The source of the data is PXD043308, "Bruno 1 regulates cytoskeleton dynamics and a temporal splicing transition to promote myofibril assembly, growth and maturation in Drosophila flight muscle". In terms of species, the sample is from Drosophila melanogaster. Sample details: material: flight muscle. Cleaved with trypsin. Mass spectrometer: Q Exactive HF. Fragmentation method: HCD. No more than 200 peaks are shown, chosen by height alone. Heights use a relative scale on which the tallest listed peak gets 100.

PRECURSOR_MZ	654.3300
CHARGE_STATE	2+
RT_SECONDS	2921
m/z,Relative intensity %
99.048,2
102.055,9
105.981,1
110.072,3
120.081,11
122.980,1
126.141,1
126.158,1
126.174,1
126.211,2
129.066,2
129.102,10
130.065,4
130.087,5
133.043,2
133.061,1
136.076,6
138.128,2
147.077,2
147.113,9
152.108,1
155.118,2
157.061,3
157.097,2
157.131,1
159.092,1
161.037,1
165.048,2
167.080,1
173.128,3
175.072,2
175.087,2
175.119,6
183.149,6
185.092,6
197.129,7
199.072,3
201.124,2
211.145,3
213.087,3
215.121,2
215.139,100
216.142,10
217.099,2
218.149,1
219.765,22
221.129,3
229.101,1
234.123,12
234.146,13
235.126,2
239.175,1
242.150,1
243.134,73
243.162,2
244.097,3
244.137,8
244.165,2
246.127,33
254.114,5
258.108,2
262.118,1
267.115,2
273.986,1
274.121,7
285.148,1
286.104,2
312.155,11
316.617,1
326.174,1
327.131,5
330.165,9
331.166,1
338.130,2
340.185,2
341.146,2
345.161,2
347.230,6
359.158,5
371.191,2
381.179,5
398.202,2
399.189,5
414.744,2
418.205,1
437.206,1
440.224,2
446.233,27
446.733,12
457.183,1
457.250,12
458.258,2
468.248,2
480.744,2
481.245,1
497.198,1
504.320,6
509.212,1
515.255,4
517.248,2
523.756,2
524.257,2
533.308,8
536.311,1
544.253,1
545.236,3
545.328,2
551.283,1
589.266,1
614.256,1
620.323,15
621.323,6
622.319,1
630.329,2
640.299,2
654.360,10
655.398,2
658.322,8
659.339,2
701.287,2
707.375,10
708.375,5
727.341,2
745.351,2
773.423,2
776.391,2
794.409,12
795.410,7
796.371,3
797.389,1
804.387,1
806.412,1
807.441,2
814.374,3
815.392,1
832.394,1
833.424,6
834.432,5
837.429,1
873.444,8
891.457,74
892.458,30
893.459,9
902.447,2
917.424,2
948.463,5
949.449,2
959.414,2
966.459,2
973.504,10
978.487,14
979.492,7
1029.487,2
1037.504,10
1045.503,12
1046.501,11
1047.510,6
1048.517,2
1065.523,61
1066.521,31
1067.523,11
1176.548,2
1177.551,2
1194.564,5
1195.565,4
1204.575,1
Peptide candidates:
1. LESSPSSSWLSK (0.99)
Mods: none
Formula: C57H90N14O21
Precursor error: +3.8 ppm
Matched intensity: 62%
Cleavages seen: 10 of 11
Protein's organism: Drosophila melanogaster
Observed mass: 1306.645 Da
Residues whose order the peaks leave open: none
Ion assignments:
  147.113 y1
  234.146 y2
  347.230 y3
  533.308 y4
  707.375 y6
  794.409 y7
  891.457 y8
  446.233 y8++
  978.487 y9
  1065.523 y10
  1194.564 y11
  243.134 b2
  330.165 b3
  129.102 y1-H2O
  130.087 y1-NH3
  776.391 y7-H2O
  873.444 y8-H2O
  480.744 y9-H2O++
  524.257 y10-H2O++
  1176.548 y11-H2O
  1177.551 y11-NH3
  589.266 y11-NH3++
  312.155 b3-H2O
  399.189 b4-H2O
  215.139 a2
  147.077 int(SS-CO)
  157.061 int(SS-H2O)
  157.097 int(SP-CO)
  167.080 int(SP-H2O)
  173.128 int(LS-CO)
  175.072 int(SS)
  185.092 int(SP)
  201.124 int(LS)
  274.121 int(SW)
  359.158 int(SSPS)
  545.236 int(PSSSW)
  658.322 int(PSSSWL)
  102.055 imm. E
  159.092 imm. W
  216.142 a2 M+1
  244.137 b2 M+1
  331.166 b3 M+1
  446.733 y8++ M+1
  481.245 y9-H2O++ M+1
  708.375 y6 M+1
  795.410 y7 M+1
  892.458 y8 M+1
  893.459 y8 M+2
  979.492 y9 M+1
  1066.521 y10 M+1
  1067.523 y10 M+2
  1195.565 y11 M+1